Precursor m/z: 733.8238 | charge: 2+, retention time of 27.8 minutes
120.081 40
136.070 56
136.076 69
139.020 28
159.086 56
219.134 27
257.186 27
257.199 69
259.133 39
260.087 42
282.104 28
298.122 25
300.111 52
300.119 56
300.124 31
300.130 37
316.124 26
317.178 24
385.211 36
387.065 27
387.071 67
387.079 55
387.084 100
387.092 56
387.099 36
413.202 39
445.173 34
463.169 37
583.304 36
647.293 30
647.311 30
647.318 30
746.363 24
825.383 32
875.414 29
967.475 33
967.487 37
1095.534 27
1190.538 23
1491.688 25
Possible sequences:
1. YPSDIAVEWESNG, 90%
Modifications: none
Formula: C65H91N15O24
Theoretical neutral mass: 1465.6361 Da
Error: -2.1 ppm
Bond coverage: 5 of 12
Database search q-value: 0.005
Fragment ions:
| m/z | ion |
|---|---|
| 136.076 | imm. Y |
| 260.087 | y(3)-NH3 |
| 445.173 | b(4)-H2O |
| 463.169 | b(4) |
| 647.311 | b(6) |
| 746.363 | b(7) |
| 875.414 | b(8) |
| 1190.538 | b(10) |

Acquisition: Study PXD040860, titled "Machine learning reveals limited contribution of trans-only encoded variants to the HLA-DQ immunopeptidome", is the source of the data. The sample was obtained from Homo sapiens. The sample: run type: fraction series; strain: IHW09031; material: HLA-homozygous B lymphoblastoid cells; medium: RPMI with 15% fetal bovine serum and sodium pyruvate; extract: HLA-DQ-bound peptides (SPVL3 antibody affinity eluate); fraction: RP-HPLC fraction 24. The peptides were analyzed without enzymatic digestion. Note that the instrument was TripleTOF 5600.